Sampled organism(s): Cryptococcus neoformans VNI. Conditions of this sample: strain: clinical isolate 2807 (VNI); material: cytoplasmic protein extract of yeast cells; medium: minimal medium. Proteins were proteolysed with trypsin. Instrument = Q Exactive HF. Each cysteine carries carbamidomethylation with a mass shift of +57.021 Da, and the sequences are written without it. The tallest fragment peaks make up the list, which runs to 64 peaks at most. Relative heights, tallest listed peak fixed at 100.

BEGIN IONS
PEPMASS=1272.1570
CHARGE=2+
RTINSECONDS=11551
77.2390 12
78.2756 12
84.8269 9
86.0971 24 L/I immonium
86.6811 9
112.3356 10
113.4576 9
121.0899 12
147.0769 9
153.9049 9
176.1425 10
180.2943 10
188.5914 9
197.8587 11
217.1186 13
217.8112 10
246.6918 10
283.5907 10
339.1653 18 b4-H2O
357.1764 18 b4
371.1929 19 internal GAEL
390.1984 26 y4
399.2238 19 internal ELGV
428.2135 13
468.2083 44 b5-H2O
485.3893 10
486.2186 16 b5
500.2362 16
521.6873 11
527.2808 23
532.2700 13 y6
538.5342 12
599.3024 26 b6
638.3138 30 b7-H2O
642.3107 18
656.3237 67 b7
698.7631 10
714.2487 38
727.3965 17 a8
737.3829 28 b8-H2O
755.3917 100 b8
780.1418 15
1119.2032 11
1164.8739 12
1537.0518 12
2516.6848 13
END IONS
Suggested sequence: EVGAELGVPVVDFWTAIVEAAGGEK
Certainty: 0.90
Could also be: none close
Mods: none | Theoretical neutral mass: 2542.2955 Da | Mass error: +1.5 ppm | Share of listed intensity explained: 55% | Backbone bonds with an ion: 7 of 24 | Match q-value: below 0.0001 | Protein's organism: Cryptococcus neoformans | Order taken from the database: E1-A4, P9-E19, G22-K25